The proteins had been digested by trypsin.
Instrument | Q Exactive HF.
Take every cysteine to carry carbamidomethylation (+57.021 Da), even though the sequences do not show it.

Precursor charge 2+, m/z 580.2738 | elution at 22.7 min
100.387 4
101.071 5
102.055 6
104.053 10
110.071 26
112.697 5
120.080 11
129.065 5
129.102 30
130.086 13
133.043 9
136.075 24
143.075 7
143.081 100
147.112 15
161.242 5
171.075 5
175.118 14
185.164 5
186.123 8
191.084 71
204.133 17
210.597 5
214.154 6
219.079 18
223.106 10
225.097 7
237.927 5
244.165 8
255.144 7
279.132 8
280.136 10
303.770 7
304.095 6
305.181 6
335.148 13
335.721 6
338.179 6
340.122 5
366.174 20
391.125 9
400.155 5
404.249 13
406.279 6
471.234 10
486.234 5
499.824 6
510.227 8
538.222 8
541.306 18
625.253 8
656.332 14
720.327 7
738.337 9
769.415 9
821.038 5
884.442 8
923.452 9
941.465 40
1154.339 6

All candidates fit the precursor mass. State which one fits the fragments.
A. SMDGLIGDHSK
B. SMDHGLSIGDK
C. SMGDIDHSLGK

The answer is C.

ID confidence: 99%
Matched peaks: 147.112 -> y1, 204.133 -> y2, 404.249 -> y4, 541.306 -> y5, 656.332 -> y6, 769.415 -> y7, 884.442 -> y8, 941.465 -> y9, 471.234 -> y9²⁺, 219.079 -> b2, 391.125 -> b4, 129.102 -> y1-H2O, 130.086 -> y1-NH3, 186.123 -> y2-H2O, 923.452 -> y9-H2O, 191.084 -> a2, 225.097 -> int(HS), 304.095 -> int(MGD), 338.179 -> int(HSL), 340.122 -> int(DHS), 366.174 -> int(IDH), 104.053 -> imm(M), 110.071 -> imm(H)